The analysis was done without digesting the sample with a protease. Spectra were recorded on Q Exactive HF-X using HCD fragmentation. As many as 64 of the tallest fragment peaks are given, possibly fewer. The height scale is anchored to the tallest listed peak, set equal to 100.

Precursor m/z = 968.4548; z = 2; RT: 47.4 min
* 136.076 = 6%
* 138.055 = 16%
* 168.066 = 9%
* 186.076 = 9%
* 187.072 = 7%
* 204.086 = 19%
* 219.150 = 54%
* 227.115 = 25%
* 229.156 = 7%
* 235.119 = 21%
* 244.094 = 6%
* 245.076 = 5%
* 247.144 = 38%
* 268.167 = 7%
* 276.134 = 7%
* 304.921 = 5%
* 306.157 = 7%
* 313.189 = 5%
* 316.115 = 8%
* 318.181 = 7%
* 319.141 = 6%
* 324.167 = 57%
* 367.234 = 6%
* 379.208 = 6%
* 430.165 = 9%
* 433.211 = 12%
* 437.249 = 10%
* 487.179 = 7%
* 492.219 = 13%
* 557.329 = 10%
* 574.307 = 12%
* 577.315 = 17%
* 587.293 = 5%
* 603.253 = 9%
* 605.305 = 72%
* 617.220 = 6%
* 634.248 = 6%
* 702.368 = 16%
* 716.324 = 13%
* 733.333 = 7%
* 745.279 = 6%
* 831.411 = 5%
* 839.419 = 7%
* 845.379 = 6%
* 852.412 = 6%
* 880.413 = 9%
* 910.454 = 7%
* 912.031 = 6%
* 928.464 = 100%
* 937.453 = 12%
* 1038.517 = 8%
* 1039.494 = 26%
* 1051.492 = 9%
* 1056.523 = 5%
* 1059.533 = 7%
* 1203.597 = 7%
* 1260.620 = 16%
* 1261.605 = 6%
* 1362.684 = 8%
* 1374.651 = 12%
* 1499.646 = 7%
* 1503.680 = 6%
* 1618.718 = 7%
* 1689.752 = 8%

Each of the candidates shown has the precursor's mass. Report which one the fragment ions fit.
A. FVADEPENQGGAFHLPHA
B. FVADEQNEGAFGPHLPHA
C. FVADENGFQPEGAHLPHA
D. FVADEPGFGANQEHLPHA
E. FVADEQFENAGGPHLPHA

FVADENGFQPEGAHLPHA (C). b and y ions that find a matching peak: 13 for A, 13 for B, 19 for C, 15 for D and 13 for E.

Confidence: very strong
Fragment ions:
187.072,int(AD)
219.150,a2
227.115,y2
235.119,int(PH)
244.094,int(EN)
245.076,int(DE)
247.144,b2
276.134,int(FQ)
306.157,y3-H2O
316.115,int(ADE)
318.181,b3
319.141,int(NGF)
324.167,y3
379.208,int(GAHL)
433.211,b4
437.249,y4
492.219,int(PEGAH)
574.307,y5
605.305,int(PEGAHL)
702.368,y7
831.411,y8
845.379,y16++
910.454,y9-H2O
928.464,y9
1038.517,y10-H2O
1039.494,y10-NH3
1056.523,y10
1203.597,y11
1260.620,y12
1374.651,y13
1499.646,b14
1503.680,y14
1618.718,y15
1689.752,y16